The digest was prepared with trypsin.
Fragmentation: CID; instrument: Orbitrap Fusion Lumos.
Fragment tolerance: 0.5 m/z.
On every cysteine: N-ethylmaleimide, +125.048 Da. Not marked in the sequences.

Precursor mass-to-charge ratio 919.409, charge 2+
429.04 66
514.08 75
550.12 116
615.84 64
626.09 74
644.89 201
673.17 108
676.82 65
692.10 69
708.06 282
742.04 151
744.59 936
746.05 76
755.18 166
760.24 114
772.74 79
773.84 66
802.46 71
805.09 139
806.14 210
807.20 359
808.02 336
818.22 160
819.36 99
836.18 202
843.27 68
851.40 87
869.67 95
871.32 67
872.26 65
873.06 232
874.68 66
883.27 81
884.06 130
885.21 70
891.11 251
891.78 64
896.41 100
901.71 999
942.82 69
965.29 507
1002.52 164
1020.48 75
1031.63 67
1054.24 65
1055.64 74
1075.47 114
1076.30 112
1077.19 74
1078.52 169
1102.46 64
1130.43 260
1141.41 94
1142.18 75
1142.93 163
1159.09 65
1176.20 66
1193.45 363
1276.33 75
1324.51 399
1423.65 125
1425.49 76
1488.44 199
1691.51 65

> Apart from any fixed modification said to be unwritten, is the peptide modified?
No, nothing to report.

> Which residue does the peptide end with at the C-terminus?
Residue: arginine (R).

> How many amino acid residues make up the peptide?
15 residues.

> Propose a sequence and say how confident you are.
VEGEVMDIEQGTCFR
Probability: 0.99

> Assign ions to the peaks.
965.29 y7, 1324.51 y10, 1193.45 y9, 708.06 y5, 1130.43 b10, 836.18 y6, 1078.52 y8, 1002.52 b9, 818.22 y6-H2O, 742.04 b7-H2O, 1423.65 y11, 550.12 y3, 760.24 b7, 819.36 y6-H2O 13C, 869.67 y14^2, 514.08 b5, 1102.46 a10

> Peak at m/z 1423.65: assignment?
m/z 1423.65 is due to y11, that is, the last 11 residues (VMDIEQGTCFR), charge 1+.

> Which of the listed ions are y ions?
y3, y5, y6, y7, y8, y9, y10, y11 and y14.